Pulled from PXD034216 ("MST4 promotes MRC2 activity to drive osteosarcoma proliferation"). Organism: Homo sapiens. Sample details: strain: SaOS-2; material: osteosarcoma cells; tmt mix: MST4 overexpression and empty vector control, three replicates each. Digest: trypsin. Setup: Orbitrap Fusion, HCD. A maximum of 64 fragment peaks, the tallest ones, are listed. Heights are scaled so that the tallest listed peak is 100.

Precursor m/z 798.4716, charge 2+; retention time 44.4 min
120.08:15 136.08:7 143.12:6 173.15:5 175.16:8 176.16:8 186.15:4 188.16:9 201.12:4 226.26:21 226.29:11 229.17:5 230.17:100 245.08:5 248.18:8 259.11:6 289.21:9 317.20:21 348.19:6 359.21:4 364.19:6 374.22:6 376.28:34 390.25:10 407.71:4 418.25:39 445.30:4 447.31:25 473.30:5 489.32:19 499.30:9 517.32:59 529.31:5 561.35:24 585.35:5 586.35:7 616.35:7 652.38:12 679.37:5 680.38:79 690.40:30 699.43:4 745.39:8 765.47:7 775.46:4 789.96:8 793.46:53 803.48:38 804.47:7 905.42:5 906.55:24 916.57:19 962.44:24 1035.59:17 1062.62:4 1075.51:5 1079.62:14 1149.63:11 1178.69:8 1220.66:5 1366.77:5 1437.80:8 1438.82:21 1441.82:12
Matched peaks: 376.28 is y1+; 447.31 is y2+; 561.35 is y3+; 690.40 is y4+; 803.48 is y5+; 916.57 is y6+; 1079.62 is y7+; 1178.69 is y8+; 317.20 is b1+; 418.25 is b2+; 517.32 is b3+; 680.38 is b4+; 793.46 is b5+; 906.55 is b6+; 1035.59 is b7+; 1149.63 is b8+; 1220.66 is b9+; 499.30 is b3-H2O+; 775.46 is b5-H2O+; 289.21 is a1+; 390.25 is a2+; 489.32 is a3+; 652.38 is a4+; 765.47 is a5+; 789.96 is p-NH3++; 201.12 is internal TV; 136.08 is imm Y; 230.17 is cleaved tag
Call: (tmt)-STVYIIENAK(tmt) (0.99)
Elemental formula: C67[13C]8H124N14[15N]2O21; Calculated mass: 1594.9336 Da; Error: -3.1 ppm; Bond coverage: 9 of 9; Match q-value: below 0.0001; Organism: Homo sapiens